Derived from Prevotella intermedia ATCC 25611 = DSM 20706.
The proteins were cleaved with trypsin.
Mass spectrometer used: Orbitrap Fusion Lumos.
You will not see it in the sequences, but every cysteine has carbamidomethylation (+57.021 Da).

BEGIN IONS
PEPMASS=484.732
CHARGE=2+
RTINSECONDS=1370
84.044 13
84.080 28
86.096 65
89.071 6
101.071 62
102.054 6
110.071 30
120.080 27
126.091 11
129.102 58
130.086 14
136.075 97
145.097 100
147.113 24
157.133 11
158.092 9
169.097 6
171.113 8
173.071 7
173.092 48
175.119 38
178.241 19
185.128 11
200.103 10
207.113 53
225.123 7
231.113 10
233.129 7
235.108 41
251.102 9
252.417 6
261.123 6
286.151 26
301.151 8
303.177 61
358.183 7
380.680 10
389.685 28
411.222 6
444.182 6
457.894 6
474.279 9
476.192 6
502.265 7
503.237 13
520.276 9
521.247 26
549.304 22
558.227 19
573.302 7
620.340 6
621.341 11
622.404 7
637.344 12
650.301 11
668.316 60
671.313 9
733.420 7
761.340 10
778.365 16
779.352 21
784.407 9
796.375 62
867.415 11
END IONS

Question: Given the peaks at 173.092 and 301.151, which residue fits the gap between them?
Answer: Delta = 128.059; match: glutamine (Q) (residue mass 128.059).

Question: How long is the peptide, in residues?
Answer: Peptide length = 7 residues.

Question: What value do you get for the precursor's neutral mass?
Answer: 967.449 Da, obtained as 2 × (m/z − 1.00728).

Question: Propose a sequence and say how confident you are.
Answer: TAQFW(+31.99)QR [fairly high]

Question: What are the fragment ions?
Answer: 175.119: y(1), 303.177: y(2), 521.247: y(3), 668.316: y(4), 796.375: y(5), 867.415: y(6), 173.092: b(2), 301.151: b(3), 158.092: y(1)-NH3, 286.151: y(2)-NH3, 503.237: y(3)-H2O, 650.301: y(4)-H2O, 779.352: y(5)-NH3, 145.097: a(2), 84.044: imm Q-NH3, 101.071: imm Q, 120.080: imm F

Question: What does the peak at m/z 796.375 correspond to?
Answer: m/z 796.375 is labelled y(5), which refers to the last 5 residues (QFWQR), charge 1+.